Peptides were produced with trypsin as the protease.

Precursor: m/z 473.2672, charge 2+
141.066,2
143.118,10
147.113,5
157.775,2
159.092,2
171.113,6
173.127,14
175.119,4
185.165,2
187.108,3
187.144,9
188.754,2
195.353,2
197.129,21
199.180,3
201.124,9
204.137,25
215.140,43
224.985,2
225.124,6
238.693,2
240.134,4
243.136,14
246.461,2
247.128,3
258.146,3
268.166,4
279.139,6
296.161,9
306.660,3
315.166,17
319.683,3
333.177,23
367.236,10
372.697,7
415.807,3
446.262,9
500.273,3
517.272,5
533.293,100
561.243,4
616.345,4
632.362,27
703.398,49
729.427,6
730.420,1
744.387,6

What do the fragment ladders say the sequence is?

Since the precursor at m/z 473.2672 has charge 2+, its neutral mass is 944.520 Da.

y series read C-terminus first; origin at water plus a proton (19.018):
y1 147.113: +128.095 = K
y2 204.137: +57.024 = G
y3 333.177: +129.040 = E
y4 446.262: +113.085 = L/I
y5 533.293: +87.031 = S
y6 632.362: +99.069 = V
y7 703.398: +71.036 = A
Delta (MH+ - last y): 242.13 = a gap (could be E + L/I, or K + N, in either order)

b series from the N-terminal end, starting value H+ (1.007):
b2 243.136: +242.129 = a gap (could be E + L/I, or K + N, in either order)
b(n) 500.273: +257.137 = a gap (could be E + K, or R + T, in either order)

Partial sequence: (242.129 Da)AVSLEGK. L is written for L/I.

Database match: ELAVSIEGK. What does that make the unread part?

EL weighs 242.127, for the gap of 242.129.
Total: 944.518 Da calculated, 944.520 Da from the precursor.

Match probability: 0.99
Annotation: 143.118 AV-CO internal; 147.113 y1; 171.113 AV internal; 173.127 SI-CO internal; 187.108 y2-NH3; 201.124 SI internal; 204.137 y2; 215.140 a2; 225.124 b2-H2O; 243.136 b2; 258.146 y5-H2O++; 296.161 b3-H2O; 315.166 y3-H2O; 333.177 y3; 446.262 y4; 500.273 b5; 533.293 y5; 632.362 y6; 703.398 y7